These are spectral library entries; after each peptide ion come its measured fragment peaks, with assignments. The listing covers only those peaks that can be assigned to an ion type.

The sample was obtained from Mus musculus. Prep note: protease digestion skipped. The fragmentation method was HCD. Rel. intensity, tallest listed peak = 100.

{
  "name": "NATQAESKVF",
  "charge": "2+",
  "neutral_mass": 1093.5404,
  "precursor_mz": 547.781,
  "peaks": [[102.055,31,"immonium E"],[120.081,91,"immonium F"],[158.092,100,"a2"],[166.086,64,"y1"],[186.087,93,"b2"],[265.155,17,"y2"],[269.125,24,"b3-H2O"],[680.362,32,"y6"],[808.419,17,"y7"],[909.467,25,"y8"]]
}
Estimated confidence: very strong

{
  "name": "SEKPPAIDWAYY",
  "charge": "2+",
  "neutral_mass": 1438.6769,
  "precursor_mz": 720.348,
  "peaks": [[102.056,3,"immonium E"],[136.076,100,"immonium Y"],[159.092,33,"immonium W"],[169.097,2,"int. PA"],[182.081,21,"y1"],[189.087,4,"a2"],[207.113,10,"int. AY-CO"],[217.082,6,"b2"],[235.108,8,"int. AY"],[258.124,3,"int. WA"],[266.150,4,"int. PPA"],[274.119,2,"int. DW-CO"],[302.114,6,"int. DW"],[327.166,2,"b3-H2O"],[345.145,38,"y2"],[345.177,2,"b3"],[373.151,7,"int. DWA"],[379.234,8,"int. PPAI"],[419.719,3,"b8++"],[494.261,13,"int. PPAID"],[512.759,4,"b9++"],[548.278,4,"b10++"],[610.320,3,"b6"],[680.341,3,"int. PPAIDW"],[723.405,8,"b7"],[838.431,20,"b8"],[1024.510,5,"b9"],[1067.552,2,"a10"],[1077.539,3,"b10-H2O"],[1095.553,22,"b10"],[1258.612,4,"b11"]]
}
Estimated confidence: very strong